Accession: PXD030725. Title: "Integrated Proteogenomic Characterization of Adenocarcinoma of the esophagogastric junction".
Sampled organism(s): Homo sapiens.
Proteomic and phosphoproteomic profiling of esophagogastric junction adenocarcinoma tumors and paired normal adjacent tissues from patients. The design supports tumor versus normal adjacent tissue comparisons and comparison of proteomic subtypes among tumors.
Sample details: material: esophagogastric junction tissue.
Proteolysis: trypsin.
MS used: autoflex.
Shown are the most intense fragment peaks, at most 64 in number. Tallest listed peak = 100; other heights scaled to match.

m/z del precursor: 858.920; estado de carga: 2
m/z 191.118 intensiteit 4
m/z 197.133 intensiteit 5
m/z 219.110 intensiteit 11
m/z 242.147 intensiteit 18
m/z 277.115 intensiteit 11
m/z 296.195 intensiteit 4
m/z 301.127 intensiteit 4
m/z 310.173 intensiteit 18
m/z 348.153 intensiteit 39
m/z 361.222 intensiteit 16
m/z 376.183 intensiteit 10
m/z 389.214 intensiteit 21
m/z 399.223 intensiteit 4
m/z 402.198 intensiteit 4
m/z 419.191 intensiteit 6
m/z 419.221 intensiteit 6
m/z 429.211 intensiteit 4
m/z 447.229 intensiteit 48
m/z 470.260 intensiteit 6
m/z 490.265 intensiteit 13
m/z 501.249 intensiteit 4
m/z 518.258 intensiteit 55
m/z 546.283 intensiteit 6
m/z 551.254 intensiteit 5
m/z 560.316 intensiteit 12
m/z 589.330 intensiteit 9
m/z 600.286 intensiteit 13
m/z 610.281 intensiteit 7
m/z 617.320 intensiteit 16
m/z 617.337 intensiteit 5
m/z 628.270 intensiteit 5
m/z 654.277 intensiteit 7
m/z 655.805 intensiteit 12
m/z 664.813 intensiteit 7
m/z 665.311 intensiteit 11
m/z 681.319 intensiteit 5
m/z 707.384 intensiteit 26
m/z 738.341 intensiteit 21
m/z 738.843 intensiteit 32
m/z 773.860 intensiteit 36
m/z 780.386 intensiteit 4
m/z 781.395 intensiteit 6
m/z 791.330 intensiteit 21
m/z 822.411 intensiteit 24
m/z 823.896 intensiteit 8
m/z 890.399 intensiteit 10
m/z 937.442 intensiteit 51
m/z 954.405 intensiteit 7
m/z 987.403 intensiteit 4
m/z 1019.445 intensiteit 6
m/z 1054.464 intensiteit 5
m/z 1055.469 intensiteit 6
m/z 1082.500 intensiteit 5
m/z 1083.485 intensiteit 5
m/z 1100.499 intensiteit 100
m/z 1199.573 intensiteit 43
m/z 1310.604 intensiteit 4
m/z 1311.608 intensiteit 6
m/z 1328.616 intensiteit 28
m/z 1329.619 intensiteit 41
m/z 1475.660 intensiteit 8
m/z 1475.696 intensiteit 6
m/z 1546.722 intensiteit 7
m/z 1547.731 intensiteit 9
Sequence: AVAFEVYDDFLHYK [confident, 99%]
Elemental formula: C83H113N17O23; Explained intensity: 82%; Backbone bonds with an ion: 11 of 13; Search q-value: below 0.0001; From protein: Dipeptidyl peptidase 1 (CTSC, P53634); Taxon: Homo sapiens; Neutral mass: 1715.825 Da; Order not shown by the fragments: A1-V2, Y13-K14
Peak identities: 310.173 is y2; 447.229 is y3; 560.316 is y4; 707.384 is y5; 822.411 is y6; 937.442 is y7; 1100.499 is y8; 1199.573 is y9; 600.286 is y9++; 1328.616 is y10; 664.813 is y10++; 1475.696 is y11; 738.341 is y11++; 1546.722 is y12; 773.860 is y12++; 242.147 is b3; 389.214 is b4; 518.258 is b5; 617.337 is b6; 780.386 is b7; 1082.500 is y8-H2O; 1083.485 is y8-NH3; 1310.604 is y10-H2O; 1311.608 is y10-NH3; 655.805 is y10-H2O++; 361.222 is a4; 490.265 is a5; 589.330 is a6; 191.118 is int AF-CO; 219.110 is int AF; 277.115 is int FE; 301.127 is int HY; 348.153 is int AFE; 376.183 is int FEV; 665.311 is y10++ iso1; 738.843 is y11++ iso1; 1329.619 is y10 iso1; 1547.731 is y12 iso1